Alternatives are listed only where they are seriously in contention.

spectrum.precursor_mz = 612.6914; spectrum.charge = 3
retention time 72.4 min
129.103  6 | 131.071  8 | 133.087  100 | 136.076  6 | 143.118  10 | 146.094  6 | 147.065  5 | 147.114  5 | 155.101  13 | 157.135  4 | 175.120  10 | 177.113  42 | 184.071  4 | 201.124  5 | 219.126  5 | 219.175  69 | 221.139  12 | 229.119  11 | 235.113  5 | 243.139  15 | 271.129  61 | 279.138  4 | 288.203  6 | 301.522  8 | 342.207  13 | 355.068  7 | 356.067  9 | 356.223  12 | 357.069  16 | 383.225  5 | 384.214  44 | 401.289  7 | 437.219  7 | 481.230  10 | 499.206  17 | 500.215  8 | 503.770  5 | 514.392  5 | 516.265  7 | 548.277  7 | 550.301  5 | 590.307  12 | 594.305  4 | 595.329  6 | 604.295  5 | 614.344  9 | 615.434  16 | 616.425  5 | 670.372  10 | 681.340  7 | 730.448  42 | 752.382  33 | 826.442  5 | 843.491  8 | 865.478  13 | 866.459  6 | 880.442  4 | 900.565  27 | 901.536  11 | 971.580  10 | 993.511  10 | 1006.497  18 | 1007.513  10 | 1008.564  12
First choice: EH[+57.0215]LLMALAGIDTLLIR - low or [+57.0215]-EHLLMALAGIDTLLIR - very low or E[+57.0215]HLLMALAGIDTLLIR - very low
Precursor neutral mass: 1835.052 Da
Ion assignments, taking the likeliest candidate:
175.120 → y1
288.203 → y2
401.289 → y3
730.448 → y6
900.565 → y8
971.580 → y9
437.219 → b3
550.301 → b4
681.340 → b5
752.382 → b6
993.511 → b9

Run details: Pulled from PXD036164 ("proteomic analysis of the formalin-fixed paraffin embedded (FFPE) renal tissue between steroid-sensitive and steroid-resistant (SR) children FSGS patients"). Biological source: Homo sapiens. Recorded for this sample: material: kidney biopsy, formalin-fixed paraffin-embedded; clinical group: focal segmental glomerulosclerosis (children). enzyme=trypsin. Precursors were fragmented using HCD; instrument: Q Exactive HF.